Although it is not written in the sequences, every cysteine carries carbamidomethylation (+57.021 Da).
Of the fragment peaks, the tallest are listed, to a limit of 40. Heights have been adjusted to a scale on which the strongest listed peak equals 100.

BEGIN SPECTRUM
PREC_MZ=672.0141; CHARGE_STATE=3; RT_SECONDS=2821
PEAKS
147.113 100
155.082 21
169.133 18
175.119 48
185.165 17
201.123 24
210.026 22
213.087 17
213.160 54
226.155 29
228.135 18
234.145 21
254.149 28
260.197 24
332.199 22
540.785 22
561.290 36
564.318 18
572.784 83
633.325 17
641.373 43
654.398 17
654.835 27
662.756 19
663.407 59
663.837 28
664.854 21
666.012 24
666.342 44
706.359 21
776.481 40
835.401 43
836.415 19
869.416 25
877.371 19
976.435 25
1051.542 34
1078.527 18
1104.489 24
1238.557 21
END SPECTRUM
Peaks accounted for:
y_1: 147.113
b_6: 663.407
internal-VI: 213.160
parent-NH3(3+): 666.342
y_7: 835.401
b_7: 776.481
b_9: 1051.542
b_11(2+): 654.835
b_15-NH3(2+): 869.416
y_2: 260.197
parent-H2O(3+): 666.012
b_6(2+): 332.199
y_10: 1238.557
b_1: 155.082
y_6: 706.359
b_5: 564.318
y_9: 1078.527
internal-VI-CO: 185.165
Peptide call: [Delta:H(2)C(2)]-QGRPVVICDKEDTETIK
Conf.: 0.75
Neutral mass: 2013.020 Da

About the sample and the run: Origin (species): Homo sapiens. Ultracentrifugation and iodixanol gradient isolation, RIPA lysis, SDS-PAGE gel run-in, in-gel trypsin digestion, C18 nanoLC 180 min gradient, Q Exactive Plus data-dependent MS/MS. Digested with trypsin. Fragmentation: HCD; instrument: Q Exactive Plus.